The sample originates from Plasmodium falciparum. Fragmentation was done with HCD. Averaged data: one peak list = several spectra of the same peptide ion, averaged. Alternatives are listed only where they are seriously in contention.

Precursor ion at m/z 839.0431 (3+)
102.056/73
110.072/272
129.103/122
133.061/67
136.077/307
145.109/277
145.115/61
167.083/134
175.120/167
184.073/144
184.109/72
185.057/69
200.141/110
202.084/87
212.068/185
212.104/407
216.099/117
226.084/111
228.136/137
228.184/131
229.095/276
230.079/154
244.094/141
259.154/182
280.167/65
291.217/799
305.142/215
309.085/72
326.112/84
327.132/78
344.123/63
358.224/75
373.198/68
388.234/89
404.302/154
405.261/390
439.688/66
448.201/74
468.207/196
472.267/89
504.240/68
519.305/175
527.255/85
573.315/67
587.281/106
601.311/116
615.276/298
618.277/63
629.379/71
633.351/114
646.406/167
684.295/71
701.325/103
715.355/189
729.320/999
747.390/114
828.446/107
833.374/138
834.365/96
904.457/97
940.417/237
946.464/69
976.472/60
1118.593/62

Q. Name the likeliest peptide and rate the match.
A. (itraq4)-C(cam)YFNPNINEEDNNNNNNK(itraq4), 0.99

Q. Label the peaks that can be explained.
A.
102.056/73 [E immonium]
110.072/272 [none]
129.103/122 [none]
133.061/67 [none]
136.077/307 [Y immonium]
145.109/277 [tag ion]
145.115/61 [none]
167.083/134 [none]
175.120/167 [none]
184.073/144 [none]
184.109/72 [internal NP-CO]
185.057/69 [none]
200.141/110 [internal NI-CO]
202.084/87 [internal DN-CO]
212.068/185 [none]
212.104/407 [internal NP]
216.099/117 [internal NE-CO]
226.084/111 [internal NE-H2O]
228.136/137 [internal NI]
228.184/131 [none]
229.095/276 [internal NN]
230.079/154 [internal DN]
244.094/141 [internal NE]
259.154/182 [none]
280.167/65 [none]
291.217/799 [y1]
305.142/215 [b1]
309.085/72 [none]
326.112/84 [none]
327.132/78 [none]
344.123/63 [internal DNN]
358.224/75 [none]
373.198/68 [none]
388.234/89 [y2-NH3]
404.302/154 [none]
405.261/390 [y2]
439.688/66 [none]
448.201/74 [none]
468.207/196 [b2]
472.267/89 [none]
504.240/68 [none]
519.305/175 [y3]
527.255/85 [none]
573.315/67 [none]
587.281/106 [a3]
601.311/116 [none]
615.276/298 [b3]
618.277/63 [none]
629.379/71 [none]
633.351/114 [y4]
646.406/167 [none]
684.295/71 [none]
701.325/103 [a4]
715.355/189 [none]
729.320/999 [b4]
747.390/114 [y5]
828.446/107 [none]
833.374/138 [prec-NH3^3+]
834.365/96 [none]
904.457/97 [none]
940.417/237 [b6]
946.464/69 [none]
976.472/60 [none]
1118.593/62 [none]